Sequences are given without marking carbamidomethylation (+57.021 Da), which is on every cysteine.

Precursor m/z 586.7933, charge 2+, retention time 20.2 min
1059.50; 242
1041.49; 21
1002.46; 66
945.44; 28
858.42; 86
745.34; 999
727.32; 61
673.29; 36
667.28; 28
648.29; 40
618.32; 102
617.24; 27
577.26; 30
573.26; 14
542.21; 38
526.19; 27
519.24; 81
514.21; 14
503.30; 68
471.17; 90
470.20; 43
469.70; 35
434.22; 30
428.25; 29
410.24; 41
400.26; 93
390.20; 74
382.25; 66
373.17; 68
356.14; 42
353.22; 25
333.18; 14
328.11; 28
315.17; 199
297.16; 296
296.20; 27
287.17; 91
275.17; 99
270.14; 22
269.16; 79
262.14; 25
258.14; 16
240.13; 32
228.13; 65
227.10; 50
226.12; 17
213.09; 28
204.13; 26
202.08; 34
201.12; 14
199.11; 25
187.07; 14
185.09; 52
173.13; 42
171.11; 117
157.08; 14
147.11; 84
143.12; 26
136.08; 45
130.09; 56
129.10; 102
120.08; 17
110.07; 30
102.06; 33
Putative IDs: {"IGGSIPEEDAGK": 0.99}
Calculated mass: 1171.5721 Da | Mass error: -0.0 ppm | Matched intensity: 77% | Organism: Homo sapiens | Measured neutral mass: 1171.572 Da
Matched peaks: E immonium = 102.06, y1-H2O = 129.10, y1-NH3 = 130.09, a2 = 143.12, y1 = 147.11, b2 = 171.11, SI-CO internal = 173.13, DA internal = 187.07, PE-CO internal = 199.11, SI internal = 201.12, GGS internal = 202.08, y2 = 204.13, PE internal = 227.10, b3 = 228.13, y3-NH3 = 258.14, y3 = 275.17, a4 = 287.17, b4-H2O = 297.16, b4 = 315.17, PEE internal = 356.14, y7++ = 373.17, y4 = 390.20, a5 = 400.26, b5-H2O = 410.24, b5 = 428.25, PEED internal = 471.17, y5 = 519.24, PEEDA internal = 542.21, y6 = 648.29, y7-H2O = 727.32, y7 = 745.34, y8 = 858.42, y10 = 1002.46, y11-H2O = 1041.49, y11 = 1059.50

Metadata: The sample was prepared from Homo sapiens. Experimental condition: method: Q Exactive, LC-MS/MS. Fragmentation technique: HCD.